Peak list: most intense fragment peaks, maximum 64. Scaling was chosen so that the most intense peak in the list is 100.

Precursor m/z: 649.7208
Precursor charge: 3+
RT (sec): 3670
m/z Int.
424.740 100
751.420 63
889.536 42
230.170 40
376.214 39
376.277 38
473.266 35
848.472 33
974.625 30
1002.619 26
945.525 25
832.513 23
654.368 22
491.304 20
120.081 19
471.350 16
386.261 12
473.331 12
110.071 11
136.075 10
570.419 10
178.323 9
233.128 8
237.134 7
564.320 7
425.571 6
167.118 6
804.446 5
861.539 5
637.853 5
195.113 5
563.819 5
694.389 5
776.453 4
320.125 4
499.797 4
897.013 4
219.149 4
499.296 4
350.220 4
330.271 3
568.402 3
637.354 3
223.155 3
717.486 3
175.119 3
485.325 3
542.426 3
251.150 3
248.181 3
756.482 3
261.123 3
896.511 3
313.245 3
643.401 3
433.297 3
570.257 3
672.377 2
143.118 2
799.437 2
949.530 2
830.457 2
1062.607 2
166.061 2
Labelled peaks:
376.277: y1
491.304: y2
654.368: y3
751.420: y4
376.214: y4 2+
848.472: y5
424.740: y5 2+
945.525: y6
473.266: y6 2+
471.350: b2
570.419: b3
717.486: b4
832.513: b5
889.536: b6
1002.619: b7
830.457: y5-H2O
542.426: a3
861.539: a6
974.625: a7
167.118: internal-PP-CO
195.113: internal-PP
233.128: internal-PY-CO
261.123: internal-PY
320.125: internal-FDG
570.257: internal-PPPYD
120.081: Imm-F
136.075: Imm-Y
230.170: whole tag
Sequences that fit: {"LK(+229.16)VFDGIPPPYDK(+229.16)": "very likely, 90%"}
Precursor mass error: +6.3 ppm
Intensity explained: 80%

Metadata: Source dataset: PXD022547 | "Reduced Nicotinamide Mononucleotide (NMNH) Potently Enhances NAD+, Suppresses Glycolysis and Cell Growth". Organism(s): Homo sapiens. The proteins were cleaved with trypsin. The spectra come from Orbitrap Fusion Lumos, and fragmentation was by HCD.